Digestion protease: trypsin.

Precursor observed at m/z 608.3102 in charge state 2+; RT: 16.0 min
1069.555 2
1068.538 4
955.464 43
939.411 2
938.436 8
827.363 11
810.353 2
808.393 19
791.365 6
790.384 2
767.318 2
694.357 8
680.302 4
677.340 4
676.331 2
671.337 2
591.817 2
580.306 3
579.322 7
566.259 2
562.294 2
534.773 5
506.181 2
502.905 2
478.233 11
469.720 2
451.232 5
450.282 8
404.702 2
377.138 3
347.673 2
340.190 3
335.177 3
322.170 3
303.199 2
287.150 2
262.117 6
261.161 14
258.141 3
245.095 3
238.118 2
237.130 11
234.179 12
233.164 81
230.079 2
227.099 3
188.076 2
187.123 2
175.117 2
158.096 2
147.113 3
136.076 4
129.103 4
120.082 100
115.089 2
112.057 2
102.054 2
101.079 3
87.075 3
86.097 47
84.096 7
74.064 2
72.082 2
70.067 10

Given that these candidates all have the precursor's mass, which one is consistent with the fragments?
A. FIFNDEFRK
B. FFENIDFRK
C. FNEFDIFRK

A. How many b and y ions does each candidate match? 12 for A, 4 for B and 5 for C.

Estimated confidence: almost certain, 99%
Peak identities:
ion	m/z
y1	147.113
y3	450.282
y4	579.322
y5	694.357
y5++	347.673
y6	808.393
y6++	404.702
y7	955.464
y7++	478.233
y8	1068.538
y8++	534.773
b2	261.161
y1-H2O	129.103
y4-NH3	562.294
y5-H2O	676.331
y5-NH3	677.340
y6-H2O	790.384
y6-NH3	791.365
y7-NH3	938.436
y7-NH3++	469.720
a2	233.164
int(ND)	230.079
int(FN)	262.117
int(FNDE)	506.181
L/I immonium	86.097
E immonium	102.054
F immonium	120.082
y8 13C	1069.555